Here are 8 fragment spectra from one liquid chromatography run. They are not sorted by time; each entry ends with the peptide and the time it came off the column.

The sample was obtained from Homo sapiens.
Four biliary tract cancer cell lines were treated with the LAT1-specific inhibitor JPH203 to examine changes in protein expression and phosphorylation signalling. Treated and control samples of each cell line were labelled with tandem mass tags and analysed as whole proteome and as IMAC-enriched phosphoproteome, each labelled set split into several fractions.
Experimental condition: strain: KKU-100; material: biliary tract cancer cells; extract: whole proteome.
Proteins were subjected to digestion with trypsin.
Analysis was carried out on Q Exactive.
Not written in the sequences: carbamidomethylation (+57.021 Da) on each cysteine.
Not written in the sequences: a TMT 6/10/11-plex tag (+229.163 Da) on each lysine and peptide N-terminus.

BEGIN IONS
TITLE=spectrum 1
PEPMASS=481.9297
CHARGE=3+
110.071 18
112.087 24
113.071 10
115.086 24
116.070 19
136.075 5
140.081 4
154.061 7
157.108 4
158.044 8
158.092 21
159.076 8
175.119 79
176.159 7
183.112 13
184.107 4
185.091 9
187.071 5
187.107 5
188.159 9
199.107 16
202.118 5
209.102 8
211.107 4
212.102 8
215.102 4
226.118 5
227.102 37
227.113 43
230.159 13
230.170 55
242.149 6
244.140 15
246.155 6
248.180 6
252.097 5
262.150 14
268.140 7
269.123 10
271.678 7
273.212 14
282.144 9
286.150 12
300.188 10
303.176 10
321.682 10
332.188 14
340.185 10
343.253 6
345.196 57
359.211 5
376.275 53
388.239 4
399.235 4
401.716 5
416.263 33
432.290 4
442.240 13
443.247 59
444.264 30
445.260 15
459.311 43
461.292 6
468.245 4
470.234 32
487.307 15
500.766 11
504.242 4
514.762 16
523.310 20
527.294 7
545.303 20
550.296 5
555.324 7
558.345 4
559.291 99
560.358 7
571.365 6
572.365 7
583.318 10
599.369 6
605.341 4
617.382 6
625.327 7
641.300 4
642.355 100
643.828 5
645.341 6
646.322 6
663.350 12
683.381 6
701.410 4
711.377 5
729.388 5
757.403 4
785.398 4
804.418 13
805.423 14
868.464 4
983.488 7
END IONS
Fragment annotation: 175.119 [y1 +R]; 303.176 [y2 +Q]; 416.263 [y3 +I]; 545.303 [y4 +E]; 642.355 [y5 +P]; 321.682 [y5 2+]; 443.247 [y7 2+ +SR]; 500.766 [y8 2+ +D]; 550.296 [y9 2+ +V]; 345.196 [b1 +D]; 444.264 [b2 +V]; 559.291 [b3 +D]; 646.322 [b4 +S]; 401.716 [b5 2+ +R]; 514.762 [b7 2+ +PE]; 157.108 [y1-H2O]; 158.092 [y1-NH3]; 286.150 [y2-NH3]; 399.235 [y3-NH3]; 527.294 [y4-H2O]; 625.327 [y5-NH3]; 868.464 [y7-NH3]; 983.488 [y8-NH3]; 785.398 [b5-NH3]; 187.107 [VD-CO internal]; 199.107 [PE-CO internal]; 215.102 [VD internal]; 227.102 [PE internal]; 242.149 [IQ internal]; 244.140 [SR internal]; 340.185 [PEI internal]; 468.245 [PEIQ internal]; 470.234 [SRPE internal]; 112.087 [imm. R-NH3]; 230.170 [whole tag]
Interpretation: DVDSRPEIQR
Assignment confidence: 99%
Eluted at 47.8 min

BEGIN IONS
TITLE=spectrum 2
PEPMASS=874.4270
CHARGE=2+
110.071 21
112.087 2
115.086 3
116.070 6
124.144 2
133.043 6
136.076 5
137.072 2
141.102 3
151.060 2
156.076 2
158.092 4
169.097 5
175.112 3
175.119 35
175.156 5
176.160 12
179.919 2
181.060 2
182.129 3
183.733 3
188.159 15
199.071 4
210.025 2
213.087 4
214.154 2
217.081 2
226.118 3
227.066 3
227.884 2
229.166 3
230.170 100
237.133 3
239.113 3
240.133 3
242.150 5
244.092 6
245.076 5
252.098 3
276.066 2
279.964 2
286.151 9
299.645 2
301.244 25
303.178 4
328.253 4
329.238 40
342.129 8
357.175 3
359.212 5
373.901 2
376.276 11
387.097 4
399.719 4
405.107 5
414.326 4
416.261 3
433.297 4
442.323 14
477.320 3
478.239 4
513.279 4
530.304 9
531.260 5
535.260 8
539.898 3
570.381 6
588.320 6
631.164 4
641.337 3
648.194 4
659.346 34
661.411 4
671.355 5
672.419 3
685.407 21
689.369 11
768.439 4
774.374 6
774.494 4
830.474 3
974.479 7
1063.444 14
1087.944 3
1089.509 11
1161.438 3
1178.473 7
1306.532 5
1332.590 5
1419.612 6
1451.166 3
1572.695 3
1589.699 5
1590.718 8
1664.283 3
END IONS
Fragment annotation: 175.119 [y1 +R]; 303.178 [y2 +Q]; 416.261 [y3 +I]; 530.304 [y4 +N]; 659.346 [y5 +E]; 774.374 [y6 +D]; 1063.444 [y8 +CE]; 1178.473 [y9 +D]; 1306.532 [y10 +Q]; 1419.612 [y11 +I]; 329.238 [b1 +V]; 442.323 [b2 +I]; 570.381 [b3 +Q]; 685.407 [b4 +D]; 974.479 [b6 +CE]; 1089.509 [b7 +D]; 1332.590 [b9 +EN]; 158.092 [y1-NH3]; 286.151 [y2-NH3]; 513.279 [y4-NH3]; 641.337 [y5-H2O]; 1161.438 [y9-NH3]; 301.244 [a1]; 414.326 [a2]; 214.154 [IQ-CO internal]; 217.081 [ED-CO internal]; 227.066 [ED-H2O internal]; 242.150 [IQ internal]; 244.092 [QD internal]; 245.076 [ED internal]; 276.066 [DC internal]; 357.175 [IQD internal]; 387.097 [DCE-H2O internal]; 405.107 [DCE internal]; 112.087 [imm. R-NH3]; 133.043 [imm. C(cam)]; 230.170 [whole tag]
Interpretation: VIQDCEDENIQR
Assignment confidence: 99%
Eluted at 66.5 min

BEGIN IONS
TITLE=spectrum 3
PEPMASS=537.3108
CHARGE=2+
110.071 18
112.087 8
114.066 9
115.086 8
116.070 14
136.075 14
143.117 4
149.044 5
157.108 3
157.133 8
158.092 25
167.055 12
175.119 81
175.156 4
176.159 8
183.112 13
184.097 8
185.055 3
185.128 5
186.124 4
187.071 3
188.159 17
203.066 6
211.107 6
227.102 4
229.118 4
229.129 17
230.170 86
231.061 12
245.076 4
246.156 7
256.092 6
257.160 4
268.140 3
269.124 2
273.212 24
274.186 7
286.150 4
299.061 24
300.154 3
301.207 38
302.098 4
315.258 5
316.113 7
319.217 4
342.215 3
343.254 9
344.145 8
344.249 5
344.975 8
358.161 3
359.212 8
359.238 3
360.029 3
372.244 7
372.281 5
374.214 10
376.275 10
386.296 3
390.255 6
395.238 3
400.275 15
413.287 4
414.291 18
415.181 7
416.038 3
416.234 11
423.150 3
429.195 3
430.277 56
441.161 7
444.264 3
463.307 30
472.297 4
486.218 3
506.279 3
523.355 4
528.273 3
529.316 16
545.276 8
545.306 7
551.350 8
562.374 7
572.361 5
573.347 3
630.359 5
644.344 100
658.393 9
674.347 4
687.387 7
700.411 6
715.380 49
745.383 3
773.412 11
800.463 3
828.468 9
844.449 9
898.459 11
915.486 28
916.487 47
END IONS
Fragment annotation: 175.119 [y1 +R]; 246.156 [y2 +A]; 359.238 [y3 +I]; 430.277 [y4 +A]; 545.306 [y5 +D]; 674.347 [y6 +E]; 773.412 [y7 +V]; 301.207 [b1 +A]; 400.275 [b2 +V]; 529.316 [b3 +E]; 644.344 [b4 +D]; 715.380 [b5 +A]; 828.468 [b6 +I]; 157.108 [y1-H2O]; 158.092 [y1-NH3]; 229.129 [y2-NH3]; 342.215 [y3-NH3]; 528.273 [y5-NH3]; 273.212 [a1]; 372.281 [a2]; 687.387 [a5]; 157.133 [AI-CO internal]; 185.128 [AI internal]; 187.071 [DA internal]; 211.107 [VE-H2O internal]; 229.118 [VE internal]; 245.076 [ED internal]; 300.154 [DAI internal]; 316.113 [EDA internal]; 344.145 [VED internal]; 415.181 [VEDA internal]; 429.195 [EDAI internal]; 112.087 [imm. R-NH3]; 230.170 [whole tag]
Interpretation: AVEDAIAR
Assignment confidence: 99%
Eluted at 59.2 min

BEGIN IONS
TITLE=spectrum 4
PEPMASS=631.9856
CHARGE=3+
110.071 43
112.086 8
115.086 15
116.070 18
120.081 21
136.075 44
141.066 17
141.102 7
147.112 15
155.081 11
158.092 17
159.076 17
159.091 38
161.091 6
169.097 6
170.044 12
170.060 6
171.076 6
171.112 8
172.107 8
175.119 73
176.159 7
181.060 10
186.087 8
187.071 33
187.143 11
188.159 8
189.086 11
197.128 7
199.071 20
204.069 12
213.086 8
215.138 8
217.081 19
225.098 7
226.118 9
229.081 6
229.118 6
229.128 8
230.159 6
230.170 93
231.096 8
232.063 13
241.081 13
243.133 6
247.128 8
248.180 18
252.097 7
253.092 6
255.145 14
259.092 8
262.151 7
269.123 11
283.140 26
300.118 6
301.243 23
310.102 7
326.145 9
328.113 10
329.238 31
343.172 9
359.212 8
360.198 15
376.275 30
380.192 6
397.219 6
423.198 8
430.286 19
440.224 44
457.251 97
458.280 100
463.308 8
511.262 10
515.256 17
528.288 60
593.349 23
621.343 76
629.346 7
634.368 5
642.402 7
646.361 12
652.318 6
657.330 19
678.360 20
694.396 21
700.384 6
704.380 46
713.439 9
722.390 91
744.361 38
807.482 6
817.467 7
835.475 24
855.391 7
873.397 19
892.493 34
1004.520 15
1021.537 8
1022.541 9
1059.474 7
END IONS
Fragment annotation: 175.119 [y1 +R]; 360.198 [y3 +GQ]; 457.251 [y4 +P]; 229.128 [y4 2+]; 528.288 [y5 +A]; 657.330 [y6 +E]; 744.361 [y7 +S]; 873.397 [y8 +E]; 1059.474 [y10 +GE]; 329.238 [b1 +V]; 458.280 [b2 +E]; 621.343 [b3 +Y]; 722.390 [b4 +T]; 835.475 [b5 +L]; 892.493 [b6 +G]; 1021.537 [b7 +E]; 158.092 [y1-NH3]; 343.172 [y3-NH3]; 440.224 [y4-NH3]; 511.262 [y5-NH3]; 855.391 [y8-H2O]; 704.380 [b4-H2O]; 817.467 [b5-H2O]; 301.243 [a1]; 430.286 [a2]; 593.349 [a3]; 694.396 [a4]; 807.482 [a5]; 141.102 [AP-CO internal]; 155.081 [PG internal]; 159.076 [GE-CO internal]; 169.097 [AP internal]; 171.112 [LG internal]; 186.087 [GQ internal]; 187.071 [GE internal]; 187.143 [TL-CO internal]; 189.086 [ES-CO internal]; 197.128 [TL-H2O internal]; 199.071 [ES-H2O internal]; 215.138 [TL internal]; 217.081 [ES internal]; 226.118 [APG internal]; 231.096 [EE-CO internal]; 241.081 [EE-H2O internal]; 259.092 [EE internal]; 283.140 [PGQ internal]; 112.086 [imm. R-NH3]; 136.075 [imm. Y]; 230.170 [whole tag]; 1022.541 [b7 iso1]
Interpretation: VEYTLGEESEAPGQR
Assignment confidence: 99%
Eluted at 78.8 min

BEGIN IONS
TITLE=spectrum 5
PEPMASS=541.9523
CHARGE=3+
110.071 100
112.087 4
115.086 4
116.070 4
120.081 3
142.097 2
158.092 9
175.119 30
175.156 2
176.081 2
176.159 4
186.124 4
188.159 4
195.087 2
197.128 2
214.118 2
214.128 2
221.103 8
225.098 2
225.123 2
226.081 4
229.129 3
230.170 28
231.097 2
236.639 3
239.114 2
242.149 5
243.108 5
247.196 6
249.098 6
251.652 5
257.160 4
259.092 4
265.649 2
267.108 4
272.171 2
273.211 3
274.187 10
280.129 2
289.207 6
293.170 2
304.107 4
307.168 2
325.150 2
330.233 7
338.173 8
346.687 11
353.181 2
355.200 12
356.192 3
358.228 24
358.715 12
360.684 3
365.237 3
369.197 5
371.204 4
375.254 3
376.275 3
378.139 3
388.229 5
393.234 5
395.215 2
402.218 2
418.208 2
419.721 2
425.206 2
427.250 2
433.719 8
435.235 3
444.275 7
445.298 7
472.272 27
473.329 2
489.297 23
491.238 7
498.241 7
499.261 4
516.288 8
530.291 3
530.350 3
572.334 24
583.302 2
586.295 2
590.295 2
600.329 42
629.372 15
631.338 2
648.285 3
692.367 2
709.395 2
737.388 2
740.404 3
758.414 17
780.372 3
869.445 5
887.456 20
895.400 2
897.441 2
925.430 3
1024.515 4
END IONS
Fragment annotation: 175.119 [y1 +R]; 274.187 [y2 +V]; 388.229 [y3 +N]; 516.288 [y4 +Q]; 629.372 [y5 +L]; 758.414 [y6 +E]; 887.456 [y7 +E]; 1024.515 [y8 +H]; 358.228 [b1 +Q]; 472.272 [b2 +N]; 600.329 [b3 +Q]; 737.388 [b4 +H]; 369.197 [b4 2+]; 433.719 [b5 2+ +E]; 498.241 [b6 2+ +E]; 158.092 [y1-NH3]; 257.160 [y2-NH3]; 371.204 [y3-NH3]; 499.261 [y4-NH3]; 740.404 [y6-H2O]; 869.445 [y7-H2O]; 583.302 [b3-NH3]; 360.684 [b4-NH3 2+]; 425.206 [b5-NH3 2+]; 330.233 [a1]; 444.275 [a2]; 572.334 [a3]; 709.395 [a4]; 186.124 [NV-CO internal]; 214.118 [NV internal]; 231.097 [EE-CO internal]; 239.114 [HE-CO internal]; 242.149 [LQ internal]; 243.108 [NQ internal]; 249.098 [HE-H2O internal]; 259.092 [EE internal]; 267.108 [HE internal]; 356.192 [LQN internal]; 110.071 [imm. H]; 112.087 [imm. R-NH3]; 230.170 [whole tag]
Interpretation: QNQHEELQNVR
Assignment confidence: 99%
Eluted at 42.0 min

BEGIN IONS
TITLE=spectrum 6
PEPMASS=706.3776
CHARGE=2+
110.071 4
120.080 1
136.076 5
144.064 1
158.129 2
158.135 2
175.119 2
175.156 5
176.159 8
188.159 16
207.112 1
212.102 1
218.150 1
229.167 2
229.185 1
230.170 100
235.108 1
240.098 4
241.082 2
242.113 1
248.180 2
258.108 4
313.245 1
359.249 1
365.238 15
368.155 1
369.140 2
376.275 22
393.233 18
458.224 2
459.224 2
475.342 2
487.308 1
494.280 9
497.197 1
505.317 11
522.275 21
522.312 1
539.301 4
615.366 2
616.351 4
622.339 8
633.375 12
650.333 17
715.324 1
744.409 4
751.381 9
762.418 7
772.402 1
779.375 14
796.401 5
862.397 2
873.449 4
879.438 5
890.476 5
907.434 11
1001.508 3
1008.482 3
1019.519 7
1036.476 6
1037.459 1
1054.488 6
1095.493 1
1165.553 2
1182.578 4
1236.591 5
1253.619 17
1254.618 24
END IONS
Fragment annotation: 376.275 [y1 +K]; 505.317 [y2 +E]; 633.375 [y3 +Q]; 762.418 [y4 +E]; 890.476 [y5 +Q]; 1019.519 [y6 +E]; 393.233 [b1 +Y]; 522.275 [b2 +E]; 650.333 [b3 +Q]; 779.375 [b4 +E]; 907.434 [b5 +Q]; 1036.476 [b6 +E]; 359.249 [y1-NH3]; 487.308 [y2-H2O]; 615.366 [y3-H2O]; 616.351 [y3-NH3]; 744.409 [y4-H2O]; 873.449 [y5-NH3]; 1001.508 [y6-H2O]; 365.238 [a1]; 494.280 [a2]; 622.339 [a3]; 751.381 [a4]; 879.438 [a5]; 1008.482 [a6]; 240.098 [EQ-H2O internal]; 258.108 [EQ internal]; 136.076 [imm. Y]; 230.170 [whole tag]
Interpretation: YEQEQEK
Assignment confidence: 99%
Eluted at 49.9 min

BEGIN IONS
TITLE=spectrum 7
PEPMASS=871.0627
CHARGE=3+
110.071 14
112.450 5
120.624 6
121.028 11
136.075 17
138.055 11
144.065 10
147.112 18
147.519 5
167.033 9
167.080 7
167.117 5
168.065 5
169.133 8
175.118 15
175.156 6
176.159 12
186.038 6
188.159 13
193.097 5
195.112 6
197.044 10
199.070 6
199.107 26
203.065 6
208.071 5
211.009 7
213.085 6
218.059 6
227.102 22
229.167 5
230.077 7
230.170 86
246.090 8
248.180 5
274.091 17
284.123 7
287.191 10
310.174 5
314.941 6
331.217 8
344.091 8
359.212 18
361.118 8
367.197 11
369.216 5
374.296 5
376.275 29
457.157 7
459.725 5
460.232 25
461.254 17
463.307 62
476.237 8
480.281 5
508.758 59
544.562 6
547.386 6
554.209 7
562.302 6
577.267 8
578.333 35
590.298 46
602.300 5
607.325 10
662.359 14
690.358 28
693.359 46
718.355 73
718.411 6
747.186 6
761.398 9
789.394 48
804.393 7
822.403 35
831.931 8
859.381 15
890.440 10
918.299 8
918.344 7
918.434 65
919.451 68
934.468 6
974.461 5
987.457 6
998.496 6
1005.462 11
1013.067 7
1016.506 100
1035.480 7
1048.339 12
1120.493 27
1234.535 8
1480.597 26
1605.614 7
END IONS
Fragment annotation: 376.275 [y1 +K]; 463.307 [y2 +S]; 578.333 [y3 +D]; 693.359 [y4 +D]; 822.403 [y5 +E]; 919.451 [y6 +P]; 460.232 [y6 2+]; 1016.506 [y7 +P]; 508.758 [y7 2+]; 287.191 [b1 +G]; 461.254 [b3 +SS]; 590.298 [b4 +E]; 718.355 [b5 +Q]; 789.394 [b6 +A]; 918.434 [b7 +E]; 1005.462 [b8 +S]; 1120.493 [b9 +D]; 1234.535 [b10 +N]; 804.393 [y5-H2O]; 998.496 [y7-H2O]; 987.457 [b8-H2O]; 562.302 [a4]; 690.358 [a5]; 761.398 [a6]; 890.440 [a7]; 167.117 [PP-CO internal]; 195.112 [PP internal]; 199.107 [PE-CO internal]; 203.065 [SD internal]; 227.102 [PE internal]; 230.077 [DN internal]; 457.157 [PEDD internal]; 554.209 [PPEDD internal]; 230.170 [whole tag]
Interpretation: GSSEQAESDNM[Oxidation]DVPPEDDSK
Assignment confidence: 99%
Eluted at 69.3 min

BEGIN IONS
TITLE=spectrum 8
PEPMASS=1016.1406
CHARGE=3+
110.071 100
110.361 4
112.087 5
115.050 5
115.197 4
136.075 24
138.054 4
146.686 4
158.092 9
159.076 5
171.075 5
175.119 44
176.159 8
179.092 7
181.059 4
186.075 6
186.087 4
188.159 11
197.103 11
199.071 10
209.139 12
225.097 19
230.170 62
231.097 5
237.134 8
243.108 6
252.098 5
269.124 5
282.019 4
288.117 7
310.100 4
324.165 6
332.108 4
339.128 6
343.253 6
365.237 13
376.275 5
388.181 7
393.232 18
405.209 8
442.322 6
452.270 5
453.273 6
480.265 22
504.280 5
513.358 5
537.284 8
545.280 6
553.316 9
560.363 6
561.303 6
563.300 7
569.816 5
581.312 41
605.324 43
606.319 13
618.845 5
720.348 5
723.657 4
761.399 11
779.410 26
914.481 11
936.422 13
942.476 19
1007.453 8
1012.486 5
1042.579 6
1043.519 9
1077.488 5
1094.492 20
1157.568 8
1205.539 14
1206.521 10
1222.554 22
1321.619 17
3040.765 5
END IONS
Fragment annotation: 175.119 [y1 +R]; 405.209 [y3 +TE]; 504.280 [y4 +V]; 605.324 [y5 +T]; 720.348 [y6 +D]; 936.422 [y8 +SE]; 1007.453 [y9 +A]; 1094.492 [y10 +S]; 1222.554 [y11 +Q]; 1321.619 [y12 +V]; 393.232 [b1 +Y]; 480.265 [b2 +S]; 581.312 [b3 +T]; 779.410 [b5 +PT]; 942.476 [b6 +Y]; 1043.519 [b7 +T]; 1157.568 [b9 +GG]; 158.092 [y1-NH3]; 388.181 [y3-NH3]; 1205.539 [y11-NH3]; 563.300 [b3-H2O]; 761.399 [b5-H2O]; 365.237 [a1]; 452.270 [a2]; 553.316 [a3]; 914.481 [a6]; 115.050 [GG internal]; 159.076 [TG internal]; 186.087 [GQ internal]; 197.103 [SH-CO internal]; 209.139 [HV-CO internal]; 225.097 [SH internal]; 231.097 [TE internal]; 237.134 [HV internal]; 243.108 [GGQ internal]; 288.117 [ASE internal]; 324.165 [SHV internal]; 332.108 [SED internal]; 110.071 [imm. H]; 112.087 [imm. R-NH3]; 136.075 [imm. Y]; 230.170 [whole tag]
Interpretation: YSTPTYTGGQSESHVQSASEDTVTER
Assignment confidence: 99%
Eluted at 69.8 min